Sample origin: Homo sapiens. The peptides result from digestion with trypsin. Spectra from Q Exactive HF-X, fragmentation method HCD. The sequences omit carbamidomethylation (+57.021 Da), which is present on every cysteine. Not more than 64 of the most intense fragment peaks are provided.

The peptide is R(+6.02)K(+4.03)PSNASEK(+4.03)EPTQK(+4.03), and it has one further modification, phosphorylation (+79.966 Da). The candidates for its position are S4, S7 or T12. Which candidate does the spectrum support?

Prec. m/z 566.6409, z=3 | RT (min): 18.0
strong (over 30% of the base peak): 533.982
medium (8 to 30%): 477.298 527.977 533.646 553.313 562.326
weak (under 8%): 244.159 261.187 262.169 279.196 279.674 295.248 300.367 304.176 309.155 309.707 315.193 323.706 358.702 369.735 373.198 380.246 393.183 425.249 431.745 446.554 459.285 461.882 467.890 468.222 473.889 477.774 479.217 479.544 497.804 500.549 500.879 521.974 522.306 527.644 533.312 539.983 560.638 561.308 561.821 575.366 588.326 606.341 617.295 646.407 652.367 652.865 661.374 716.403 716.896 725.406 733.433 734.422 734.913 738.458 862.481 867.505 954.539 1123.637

The site of modification is S4; the peptide is R(+6.02)K(+4.03)PS(+79.97)NASEK(+4.03)EPTQK(+4.03). The site that agrees with y8^2 at 477.774 and y8 at 954.539 is S4 and not S7. Supporting ion data: y4 at 477.298, y6 at 738.458 and y8 at 954.539. Fit: S4, not T12.

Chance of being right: 99%
Fragment annotation: y2-H2O (261.187), y2-NH3 (262.169), y2 (279.196), b2 (295.248), b6-H3PO4^2 (323.706), y6^2 (369.735), y3 (380.246), y7-H2O^2 (425.249), b8-H3PO4^2 (431.745), y4-H2O (459.285), y4 (477.298), y8^2 (477.774), b9-H3PO4^2 (497.804), prec-H3PO4^3 (533.982), prec-H2O^3 (560.638), y10-H2O^2 (561.308), b10-H3PO4^2 (562.326), b5-H3PO4 (575.366), y5-H2O (588.326), y5 (606.341), b6-H3PO4 (646.407), b12-H3PO4^2 (661.374), b13-H3PO4^2 (725.406), b7-H3PO4 (733.433), y6 (738.458), b8-H3PO4 (862.481), y7 (867.505), y8 (954.539), b10-H3PO4 (1123.637)